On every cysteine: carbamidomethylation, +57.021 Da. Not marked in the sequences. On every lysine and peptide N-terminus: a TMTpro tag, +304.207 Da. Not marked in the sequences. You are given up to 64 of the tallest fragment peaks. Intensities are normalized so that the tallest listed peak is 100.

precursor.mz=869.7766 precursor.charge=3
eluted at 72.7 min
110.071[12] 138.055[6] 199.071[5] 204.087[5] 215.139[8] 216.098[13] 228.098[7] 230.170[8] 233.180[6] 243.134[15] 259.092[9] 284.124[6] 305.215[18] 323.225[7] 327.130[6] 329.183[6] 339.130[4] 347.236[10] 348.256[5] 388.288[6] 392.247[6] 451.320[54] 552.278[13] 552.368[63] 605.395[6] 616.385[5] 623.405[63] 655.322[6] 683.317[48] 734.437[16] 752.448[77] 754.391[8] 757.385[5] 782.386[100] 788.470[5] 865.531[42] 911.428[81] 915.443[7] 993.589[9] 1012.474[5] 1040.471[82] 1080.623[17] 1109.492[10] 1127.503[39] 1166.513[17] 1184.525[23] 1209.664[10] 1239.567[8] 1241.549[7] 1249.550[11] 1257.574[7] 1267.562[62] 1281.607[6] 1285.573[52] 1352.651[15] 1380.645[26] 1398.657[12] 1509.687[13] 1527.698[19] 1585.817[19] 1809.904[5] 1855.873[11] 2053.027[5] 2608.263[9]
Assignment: SCMVEESGTLESQLEATK, near certain, 99%
Modified residues: only the fixed ones
Precursor mass error: +0.6 ppm
Intensity explained: 84%
Backbone bonds with an ion: 17 of 17
Measured neutral mass: 2606.308 Da
Peaks accounted for: 215.139 TL internal, 216.098 SQ internal, 243.134 LE internal, 259.092 EE internal, 305.215 cleaved tag, 329.183 SQL internal, 392.247 b1, 451.320 y1, 552.278 b2, 552.368 y2, 605.395 y3-H2O, 623.405 y3, 655.322 a3, 683.317 b3, 734.437 y4-H2O, 752.448 y4, 754.391 a4, 782.386 b4, 865.531 y5, 911.428 b5, 993.589 y6, 1012.474 a6, 1040.471 b6, 1080.623 y7, 1109.492 b7-H2O, 1127.503 b7, 1166.513 b8-H2O, 1184.525 b8, 1209.664 y8, 1257.574 a9, 1267.562 b9-H2O, 1285.573 b9, 1380.645 b10-H2O, 1398.657 b10, 1509.687 b11-H2O, 1527.698 b11, 1855.873 b14

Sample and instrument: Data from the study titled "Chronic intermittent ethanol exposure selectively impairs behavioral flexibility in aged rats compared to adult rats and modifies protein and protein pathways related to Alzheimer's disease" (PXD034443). The sample derives from Rattus norvegicus. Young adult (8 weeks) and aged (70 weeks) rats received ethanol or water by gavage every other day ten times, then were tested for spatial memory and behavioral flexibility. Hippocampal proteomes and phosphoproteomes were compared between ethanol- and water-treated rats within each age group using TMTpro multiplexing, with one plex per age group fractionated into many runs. Digested with trypsin. The spectra were recorded on Q Exactive HF.